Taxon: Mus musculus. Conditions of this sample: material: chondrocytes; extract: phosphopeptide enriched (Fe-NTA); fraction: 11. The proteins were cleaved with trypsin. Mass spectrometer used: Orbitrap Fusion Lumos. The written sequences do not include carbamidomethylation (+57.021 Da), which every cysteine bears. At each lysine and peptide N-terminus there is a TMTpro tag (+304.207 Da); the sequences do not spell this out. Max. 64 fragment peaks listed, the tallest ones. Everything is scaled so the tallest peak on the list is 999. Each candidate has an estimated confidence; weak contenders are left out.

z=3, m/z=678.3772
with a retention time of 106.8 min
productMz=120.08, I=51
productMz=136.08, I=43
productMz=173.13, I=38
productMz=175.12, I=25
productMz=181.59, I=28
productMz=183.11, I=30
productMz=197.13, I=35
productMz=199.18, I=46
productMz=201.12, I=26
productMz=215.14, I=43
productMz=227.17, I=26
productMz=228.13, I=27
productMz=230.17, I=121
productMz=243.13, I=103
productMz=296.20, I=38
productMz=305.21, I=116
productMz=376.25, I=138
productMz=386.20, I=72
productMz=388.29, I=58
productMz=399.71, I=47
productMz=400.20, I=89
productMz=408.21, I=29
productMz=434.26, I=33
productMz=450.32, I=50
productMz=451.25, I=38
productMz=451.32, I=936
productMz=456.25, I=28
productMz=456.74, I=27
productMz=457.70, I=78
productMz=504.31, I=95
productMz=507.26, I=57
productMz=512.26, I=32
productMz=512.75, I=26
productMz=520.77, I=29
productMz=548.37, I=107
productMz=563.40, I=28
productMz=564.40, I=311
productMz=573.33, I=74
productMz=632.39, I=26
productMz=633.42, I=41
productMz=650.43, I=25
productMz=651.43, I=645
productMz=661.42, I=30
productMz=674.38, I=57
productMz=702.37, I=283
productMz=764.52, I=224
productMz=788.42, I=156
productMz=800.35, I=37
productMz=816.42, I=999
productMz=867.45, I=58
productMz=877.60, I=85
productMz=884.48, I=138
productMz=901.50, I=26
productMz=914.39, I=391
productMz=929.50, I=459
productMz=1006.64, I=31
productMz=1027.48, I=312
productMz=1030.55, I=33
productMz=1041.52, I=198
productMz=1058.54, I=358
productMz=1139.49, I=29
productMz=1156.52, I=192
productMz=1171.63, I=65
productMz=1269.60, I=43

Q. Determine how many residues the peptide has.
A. 12 residues in total.

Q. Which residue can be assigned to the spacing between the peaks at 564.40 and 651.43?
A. The residue matching the gap of 87.03 is serine (S), residue mass 87.03.

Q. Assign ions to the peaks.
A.
451.32: y1
564.40: y2
651.43: y3
764.52: y4
877.60: y5
1006.64: y6
376.25: b1
504.31: b2
800.35: b4
914.39: b5
1027.48: b6
1156.52: b7
1269.60: b8
633.42: y3-H2O
573.33: b3-H3PO4
702.37: b4-H3PO4
816.42: b5-H3PO4
929.50: b6-H3PO4
1058.54: b7-H3PO4
1139.49: b7-NH3
1171.63: b8-H3PO4
173.13: int. LS-CO
183.11: int. LS-H2O
199.18: int. LL-CO
201.12: int. LS
215.14: int. LE-CO
227.17: int. LL
228.13: int. NL
243.13: int. LE
305.21: whole tag

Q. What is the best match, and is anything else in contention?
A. AQS[Phospho]ENLELLSLK [99%]

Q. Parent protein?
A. Hyccin (Hycc1, Q6P9N1), residues 413 to 424.

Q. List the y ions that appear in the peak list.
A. y1, y2, y3, y4, y5 and y6.